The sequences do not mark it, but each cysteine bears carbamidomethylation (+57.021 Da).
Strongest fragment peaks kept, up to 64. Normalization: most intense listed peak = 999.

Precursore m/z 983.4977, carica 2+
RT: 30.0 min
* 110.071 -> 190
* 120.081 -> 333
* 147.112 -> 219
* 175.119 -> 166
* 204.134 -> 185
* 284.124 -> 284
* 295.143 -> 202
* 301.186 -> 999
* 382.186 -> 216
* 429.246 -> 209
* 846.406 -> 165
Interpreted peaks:
147.112  y1 +K
204.134  y2 +G
301.186  y3 +P
429.246  y5 +GA
295.143  b2 +FF
382.186  internal-PFH
110.071  Imm-H
120.081  Imm-F
Candidates, best first: {"FFSQPFHVAEVFTGAPGK": "fairly high, 90%"}
Formula: C95H132N22O24; Calculated mass: 1964.9785 Da; Matched intensity: 81%; Cleavages seen: 5 of 17; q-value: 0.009; Measured neutral mass: 1964.981 Da

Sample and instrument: Conditions of this sample: material: biological traces on historical clothing; extract: SDS-PAGE single band, trypsin digest. Digestion of the proteins employed trypsin. MS/MS acquired on Orbitrap Astral.